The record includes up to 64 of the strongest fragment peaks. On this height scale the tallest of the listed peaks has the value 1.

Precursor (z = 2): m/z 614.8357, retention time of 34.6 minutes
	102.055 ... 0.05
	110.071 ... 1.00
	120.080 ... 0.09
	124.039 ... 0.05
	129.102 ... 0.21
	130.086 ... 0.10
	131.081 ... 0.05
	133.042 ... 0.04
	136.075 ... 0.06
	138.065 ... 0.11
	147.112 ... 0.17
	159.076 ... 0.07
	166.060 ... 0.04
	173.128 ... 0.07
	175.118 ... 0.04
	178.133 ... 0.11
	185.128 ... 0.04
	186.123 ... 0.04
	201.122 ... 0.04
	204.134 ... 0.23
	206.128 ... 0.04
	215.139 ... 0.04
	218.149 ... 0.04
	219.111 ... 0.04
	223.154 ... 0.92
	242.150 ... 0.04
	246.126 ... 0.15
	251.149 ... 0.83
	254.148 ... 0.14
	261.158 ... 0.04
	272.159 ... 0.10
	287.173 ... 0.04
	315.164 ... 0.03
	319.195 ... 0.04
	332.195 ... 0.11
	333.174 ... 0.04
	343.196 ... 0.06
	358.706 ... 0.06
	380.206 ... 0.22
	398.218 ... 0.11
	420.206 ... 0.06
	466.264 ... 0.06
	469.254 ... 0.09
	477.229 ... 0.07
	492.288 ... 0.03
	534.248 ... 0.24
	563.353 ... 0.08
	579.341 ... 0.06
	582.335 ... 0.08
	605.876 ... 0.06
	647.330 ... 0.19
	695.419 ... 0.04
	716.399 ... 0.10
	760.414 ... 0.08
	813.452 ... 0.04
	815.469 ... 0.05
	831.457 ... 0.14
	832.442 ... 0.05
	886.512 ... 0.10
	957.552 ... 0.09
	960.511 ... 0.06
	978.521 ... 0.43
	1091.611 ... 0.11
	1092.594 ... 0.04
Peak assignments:
* 147.112 = y1
* 204.134 = y2
* 333.174 = y3
* 420.206 = y4
* 477.229 = y5
* 534.248 = y6
* 647.330 = y7
* 760.414 = y8
* 831.457 = y9
* 978.521 = y10
* 1091.611 = y11
* 251.149 = b2
* 398.218 = b3
* 469.254 = b4
* 582.335 = b5
* 695.419 = b6
* 129.102 = y1-H2O
* 130.086 = y1-NH3
* 186.123 = y2-H2O
* 315.164 = y3-H2O
* 813.452 = y9-H2O
* 960.511 = y10-H2O
* 380.206 = b3-H2O
* 223.154 = a2
* 185.128 = int. AI
* 219.111 = int. FA
* 261.158 = int. LF
* 332.195 = int. LFA
* 102.055 = imm. E
* 110.071 = imm. H
* 120.080 = imm. F
Candidate sequences:
  HLFAILGGSEGK 99%
Molecular formula: C56H89N15O16; Explained intensity: 73%; Bond coverage: 11 of 11; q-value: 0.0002; Protein: Stalled ribosome sensor GCN1 (GCN1, Q92616); Residues: 341-352; Protein's organism: Homo sapiens; Order not shown by the fragments: none
Probable co-eluting peptide: ASLAAVHLFTAK (2+), giving b2 159.076, y2 218.149, b3 272.159, y3 319.195, b4 343.196, y4 466.264, y7 815.469, y8 886.512, y9 957.552

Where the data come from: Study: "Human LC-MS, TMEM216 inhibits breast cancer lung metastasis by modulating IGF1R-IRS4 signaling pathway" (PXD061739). Material from Homo sapiens was analysed. The digest was prepared with trypsin. Setup: Q Exactive, HCD.